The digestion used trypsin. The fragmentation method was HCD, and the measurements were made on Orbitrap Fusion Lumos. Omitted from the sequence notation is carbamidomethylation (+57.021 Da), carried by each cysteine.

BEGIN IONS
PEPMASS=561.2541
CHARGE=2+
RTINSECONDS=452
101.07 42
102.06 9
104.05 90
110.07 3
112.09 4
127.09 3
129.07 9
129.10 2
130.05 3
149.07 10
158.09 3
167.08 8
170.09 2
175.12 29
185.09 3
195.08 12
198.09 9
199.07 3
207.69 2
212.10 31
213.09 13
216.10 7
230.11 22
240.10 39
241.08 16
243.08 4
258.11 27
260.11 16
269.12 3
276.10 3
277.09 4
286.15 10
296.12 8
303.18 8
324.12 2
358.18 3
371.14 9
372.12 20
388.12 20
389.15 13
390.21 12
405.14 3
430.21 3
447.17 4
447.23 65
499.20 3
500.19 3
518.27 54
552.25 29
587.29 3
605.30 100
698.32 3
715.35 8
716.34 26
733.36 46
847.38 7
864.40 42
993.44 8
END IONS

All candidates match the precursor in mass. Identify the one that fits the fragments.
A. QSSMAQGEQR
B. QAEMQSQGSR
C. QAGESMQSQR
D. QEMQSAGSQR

Option D. Matched b and y ion counts: 4 for A, 3 for B, 5 for C and 11 for D.

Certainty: very strong
Marked peaks:
101.07  a1
102.06  immonium E
104.05  immonium M
112.09  immonium R-NH3
129.07  int AG
158.09  y1-NH3
175.12  y1
198.09  int QS-H2O
216.10  int QS
230.11  a2
240.10  b2-H2O
241.08  b2-NH3
258.11  b2
260.11  int MQ
286.15  y2-NH3
303.18  y2
358.18  y7-H2O++
371.14  b3-H2O
372.12  b3-NH3
389.15  b3
390.21  y3
430.21  y4-NH3
447.23  y4
499.20  b4-H2O
518.27  y5
552.25  p-H2O++
587.29  y6-H2O
605.30  y6
715.35  y7-H2O
716.34  y7-NH3
733.36  y7
847.38  y8-NH3
864.40  y8
993.44  y9